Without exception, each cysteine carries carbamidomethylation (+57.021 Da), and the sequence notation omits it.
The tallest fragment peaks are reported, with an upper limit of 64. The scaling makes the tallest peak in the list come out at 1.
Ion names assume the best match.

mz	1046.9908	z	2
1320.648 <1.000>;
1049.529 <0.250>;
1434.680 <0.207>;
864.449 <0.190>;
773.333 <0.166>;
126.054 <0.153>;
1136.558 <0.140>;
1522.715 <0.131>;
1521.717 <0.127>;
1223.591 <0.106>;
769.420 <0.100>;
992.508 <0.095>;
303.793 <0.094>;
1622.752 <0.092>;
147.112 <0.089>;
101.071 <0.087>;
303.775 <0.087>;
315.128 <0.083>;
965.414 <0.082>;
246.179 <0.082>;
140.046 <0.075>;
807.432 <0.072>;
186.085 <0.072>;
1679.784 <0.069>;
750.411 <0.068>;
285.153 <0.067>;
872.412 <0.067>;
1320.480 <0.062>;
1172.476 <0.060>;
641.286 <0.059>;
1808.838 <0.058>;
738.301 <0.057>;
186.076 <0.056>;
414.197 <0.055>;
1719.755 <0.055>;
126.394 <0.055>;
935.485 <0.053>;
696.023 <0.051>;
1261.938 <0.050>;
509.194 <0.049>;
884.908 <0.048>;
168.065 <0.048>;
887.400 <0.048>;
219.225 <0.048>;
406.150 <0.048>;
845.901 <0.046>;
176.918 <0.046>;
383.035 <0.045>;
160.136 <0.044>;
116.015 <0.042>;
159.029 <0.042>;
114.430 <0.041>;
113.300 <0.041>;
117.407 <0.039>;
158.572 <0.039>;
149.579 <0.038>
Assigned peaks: 147.112 is y1 | 246.179 is y2 | 750.411 is y8 | 807.432 is y9 | 864.449 is y10 | 935.485 is y11 | 992.508 is y12 | 1049.529 is y13 | 1136.558 is y14 | 1622.752 is y19 | 1679.784 is y20 | 1808.838 is y21 | 285.153 is b3 | 414.197 is b4 | 186.085 is int GGA | 315.128 is int GQE | 101.071 is immonium Q
Peptide: VGQEGSSNPTSGGAGGGGGSFVVK
Posterior probability: 0.99
Next best: none close
Molecular formula: C86H137N27O34
Calculated mass: 2091.9821 Da
Precursor mass error: -7.2 ppm
Bonds covered: 12 of 23
From protein: Uncharacterized protein LOC116295397 (LOC116295397, A0A6P8HUT3)
Neutral mass: 2091.967 Da
Termini: one end was not made by the enzyme
Residues the ladder does not order: V1-Q3, S6-T10, G17-V22

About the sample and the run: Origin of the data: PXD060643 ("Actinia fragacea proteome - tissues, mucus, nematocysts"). Derived from Actinia fragacea. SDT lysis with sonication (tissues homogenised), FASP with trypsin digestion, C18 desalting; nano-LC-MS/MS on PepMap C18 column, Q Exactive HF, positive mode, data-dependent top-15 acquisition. The sample: extract: SDT buffer protein extract, trypsin digest. The peptides come from proteins digested with trypsin. Peptides were fragmented with HCD and the spectra were recorded on Q Exactive HF.